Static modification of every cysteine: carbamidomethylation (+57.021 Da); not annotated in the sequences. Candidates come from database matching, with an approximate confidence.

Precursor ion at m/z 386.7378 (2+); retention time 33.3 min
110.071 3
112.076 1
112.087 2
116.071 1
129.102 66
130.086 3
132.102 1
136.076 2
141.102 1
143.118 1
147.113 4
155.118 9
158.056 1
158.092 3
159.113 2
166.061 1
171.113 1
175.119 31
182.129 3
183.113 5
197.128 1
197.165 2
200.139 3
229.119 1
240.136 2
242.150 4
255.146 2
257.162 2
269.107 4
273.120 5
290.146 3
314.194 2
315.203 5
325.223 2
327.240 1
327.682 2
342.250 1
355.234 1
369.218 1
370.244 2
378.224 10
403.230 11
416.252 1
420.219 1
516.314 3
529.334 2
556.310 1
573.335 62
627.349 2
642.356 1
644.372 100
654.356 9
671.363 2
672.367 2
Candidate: KAGIIDR (about even, 50%); or KAGILDR (about even, 50%)
What each peak is, assuming the first: 112.087 = R-NH3 immonium, 143.118 = GI-CO internal, 158.092 = y1-NH3, 171.113 = GI internal, 175.119 = y1, 182.129 = b2-H2O, 183.113 = b2-NH3, 200.139 = b2, 229.119 = ID internal, 240.136 = b3-NH3, 242.150 = AGI internal, 257.162 = b3, 273.120 = y2-NH3, 290.146 = y2, 342.250 = a4, 355.234 = AGII internal, 370.244 = b4, 378.224 = parent-NH3^2, 403.230 = y3, 516.314 = y4, 556.310 = y5-NH3, 573.335 = y5, 627.349 = y6-NH3, 644.372 = y6

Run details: The sample was digested using trypsin. Fragmentation was carried out by HCD, with Orbitrap Exploris 480 as the instrument.